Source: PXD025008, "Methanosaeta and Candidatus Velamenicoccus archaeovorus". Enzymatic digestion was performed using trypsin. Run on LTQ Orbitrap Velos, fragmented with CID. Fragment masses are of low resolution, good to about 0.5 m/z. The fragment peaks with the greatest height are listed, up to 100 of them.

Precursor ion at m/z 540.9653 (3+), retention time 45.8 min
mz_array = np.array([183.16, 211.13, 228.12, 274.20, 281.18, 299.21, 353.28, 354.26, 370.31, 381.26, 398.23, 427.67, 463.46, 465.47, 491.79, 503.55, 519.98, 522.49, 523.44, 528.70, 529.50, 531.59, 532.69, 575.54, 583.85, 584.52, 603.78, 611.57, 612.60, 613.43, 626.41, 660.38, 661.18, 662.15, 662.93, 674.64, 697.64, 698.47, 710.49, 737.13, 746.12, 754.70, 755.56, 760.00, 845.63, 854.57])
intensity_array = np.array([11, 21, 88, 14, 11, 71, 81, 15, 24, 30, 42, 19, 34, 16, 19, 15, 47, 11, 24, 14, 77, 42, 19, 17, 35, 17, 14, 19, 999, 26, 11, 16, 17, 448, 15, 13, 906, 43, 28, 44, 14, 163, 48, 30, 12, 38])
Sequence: LNAVGQLASGVAHEVR
P(correct): 99%
Modified residues: none; Elemental formula: C69H117N23O22; Mass error: -0.2 ppm; Explained intensity: 80%; Neutral mass: 1619.874 Da
Fragment matches: 211.13 = b2-NH3, 228.12 = b2, 299.21 = b3, 370.31 = a4, 381.26 = b4-NH3, 398.23 = b4, 463.46 = y9²⁺, 519.98 = y10²⁺, 523.44 = y4-NH3, 583.85 = y11²⁺, 612.60 = y12²⁺, 662.15 = y13²⁺, 697.64 = y14²⁺, 710.49 = y6, 754.70 = y15²⁺